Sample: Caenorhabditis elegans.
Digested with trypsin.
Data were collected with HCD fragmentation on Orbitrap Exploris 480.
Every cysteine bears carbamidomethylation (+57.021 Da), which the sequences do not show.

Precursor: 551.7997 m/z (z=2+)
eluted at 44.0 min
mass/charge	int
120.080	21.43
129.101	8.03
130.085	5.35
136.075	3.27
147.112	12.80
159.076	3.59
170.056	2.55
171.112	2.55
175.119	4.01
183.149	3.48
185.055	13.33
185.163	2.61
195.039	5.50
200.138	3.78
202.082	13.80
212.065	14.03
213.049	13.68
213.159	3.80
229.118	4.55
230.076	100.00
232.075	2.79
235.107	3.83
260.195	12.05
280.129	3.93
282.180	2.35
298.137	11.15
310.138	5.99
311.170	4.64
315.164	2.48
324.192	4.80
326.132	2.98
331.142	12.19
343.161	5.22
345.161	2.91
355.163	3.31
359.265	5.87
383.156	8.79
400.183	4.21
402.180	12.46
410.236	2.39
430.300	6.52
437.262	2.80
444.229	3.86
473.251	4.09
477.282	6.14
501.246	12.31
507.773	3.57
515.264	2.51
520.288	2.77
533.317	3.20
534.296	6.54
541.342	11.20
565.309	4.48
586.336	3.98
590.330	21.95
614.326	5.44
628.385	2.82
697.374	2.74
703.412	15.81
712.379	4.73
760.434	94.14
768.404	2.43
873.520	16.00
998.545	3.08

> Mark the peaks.
147.112 is y1 | 260.195 is y2 | 359.265 is y3 | 430.300 is y4 | 590.330 is y5 | 703.412 is y6 | 760.434 is y7 | 873.520 is y8 | 437.262 is y8++ | 230.076 is b2 | 343.161 is b3 | 400.183 is b4 | 129.101 is y1-H2O | 130.085 is y1-NH3 | 212.065 is b2-H2O | 213.049 is b2-NH3 | 326.132 is b3-NH3 | 383.156 is b4-NH3 | 202.082 is a2 | 315.164 is a3 | 171.112 is int(IG) | 185.163 is int(VL-CO) | 213.159 is int(VL) | 232.075 is int(CA) | 331.142 is int(GLC) | 402.180 is int(GLCA)

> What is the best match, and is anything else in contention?
  DNIGLCAVLK, probability 99%